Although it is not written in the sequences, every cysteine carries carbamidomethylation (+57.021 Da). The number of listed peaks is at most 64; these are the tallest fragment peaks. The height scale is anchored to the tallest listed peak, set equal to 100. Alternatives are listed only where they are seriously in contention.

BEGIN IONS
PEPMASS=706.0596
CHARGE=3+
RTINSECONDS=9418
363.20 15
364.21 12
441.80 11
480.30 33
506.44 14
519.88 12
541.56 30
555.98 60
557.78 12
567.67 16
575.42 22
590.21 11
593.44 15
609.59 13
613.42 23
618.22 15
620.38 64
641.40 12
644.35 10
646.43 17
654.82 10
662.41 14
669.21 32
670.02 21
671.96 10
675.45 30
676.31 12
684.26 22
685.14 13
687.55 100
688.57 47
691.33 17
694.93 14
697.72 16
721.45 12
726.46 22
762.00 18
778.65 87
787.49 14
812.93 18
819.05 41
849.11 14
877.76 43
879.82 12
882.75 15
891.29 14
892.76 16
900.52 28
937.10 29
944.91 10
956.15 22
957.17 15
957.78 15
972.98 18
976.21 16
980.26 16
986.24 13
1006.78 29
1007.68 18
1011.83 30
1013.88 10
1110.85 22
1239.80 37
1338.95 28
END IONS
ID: [Carbamyl]-IIEDLVREVEVGQLYLGK
Estimated probability: 0.80
Alternative assignments: other (prob. 0.20)
Measured neutral mass: 2115.157 Da
Fragment annotation:
- 480.30: y4
- 593.44: y5
- 778.65: y7
- 877.76: y8
- 1006.78: y9
- 618.22: y11++
- 882.75: b7
- 1011.83: b8
- 506.44: b8++
- 1110.85: b9
- 555.98: b9++
- 1239.80: b10
- 620.38: b10++
- 1338.95: b11
- 819.05: b14++
- 1007.68: y9 13C

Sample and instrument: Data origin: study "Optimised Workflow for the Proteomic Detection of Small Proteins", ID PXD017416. Derived from Bacillus subtilis subsp. subtilis str. 168. Conditions of this sample: strain: 168 trp+; material: cells; extract: Lys-C digest; method: LTQ Orbitrap Elite, CID. Fragmented by CID. Fragments were measured at unit resolution, so match them within 0.5 m/z.